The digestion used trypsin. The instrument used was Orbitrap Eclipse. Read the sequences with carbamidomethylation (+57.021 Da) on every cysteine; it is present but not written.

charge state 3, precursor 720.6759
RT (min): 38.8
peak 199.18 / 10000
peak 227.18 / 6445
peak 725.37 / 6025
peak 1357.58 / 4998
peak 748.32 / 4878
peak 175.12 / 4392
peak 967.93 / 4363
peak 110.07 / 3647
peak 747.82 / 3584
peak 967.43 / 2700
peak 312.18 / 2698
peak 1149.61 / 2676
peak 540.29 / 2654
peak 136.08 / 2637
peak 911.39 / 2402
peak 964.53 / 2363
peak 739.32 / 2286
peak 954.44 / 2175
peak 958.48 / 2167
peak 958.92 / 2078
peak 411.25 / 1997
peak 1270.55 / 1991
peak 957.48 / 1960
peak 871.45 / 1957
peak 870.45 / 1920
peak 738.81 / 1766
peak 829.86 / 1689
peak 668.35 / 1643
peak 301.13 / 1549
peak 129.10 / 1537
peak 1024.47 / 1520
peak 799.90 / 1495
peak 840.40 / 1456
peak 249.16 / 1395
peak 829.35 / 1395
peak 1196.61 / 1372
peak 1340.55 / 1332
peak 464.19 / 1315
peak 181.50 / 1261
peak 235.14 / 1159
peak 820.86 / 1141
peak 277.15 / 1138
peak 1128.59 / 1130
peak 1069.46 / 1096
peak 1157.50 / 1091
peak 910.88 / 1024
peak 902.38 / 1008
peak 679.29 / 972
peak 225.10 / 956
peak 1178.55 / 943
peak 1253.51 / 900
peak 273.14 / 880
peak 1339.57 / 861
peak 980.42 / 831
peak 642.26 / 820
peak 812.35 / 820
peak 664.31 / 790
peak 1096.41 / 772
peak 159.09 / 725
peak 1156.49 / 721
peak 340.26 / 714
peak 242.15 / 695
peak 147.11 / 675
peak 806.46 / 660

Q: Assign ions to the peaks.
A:
175.12  y1
312.18  y2
411.25  y3
540.29  y4
668.35  y5
725.37  y6
840.40  y7
954.44  y8
1069.46  y9
1156.49  y10
1270.55  y11
1357.58  y12
679.29  y12++
747.82  y13++
829.35  y14++
910.88  y15++
967.43  y16++
227.18  b2
340.26  b3
1253.51  y11-NH3
1339.57  y12-H2O
1340.55  y12-NH3
738.81  y13-H2O++
902.38  y15-NH3++
958.92  y16-NH3++
199.18  a2
225.10  int. HS
249.16  int. LY-CO
273.14  int. YH-CO
277.15  int. LY
301.13  int. YH
464.19  int. YYH
110.07  imm H
136.08  imm Y
748.32  y13++ M+1
967.93  y16++ M+1

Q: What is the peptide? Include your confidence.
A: LLLYYHSNSDNDGQEVHR [high, 99%]

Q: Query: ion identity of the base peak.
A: m/z 199.18, ion a2, the first 2 residues (LL), charge 1+, minus CO.

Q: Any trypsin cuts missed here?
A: Zero missed sites.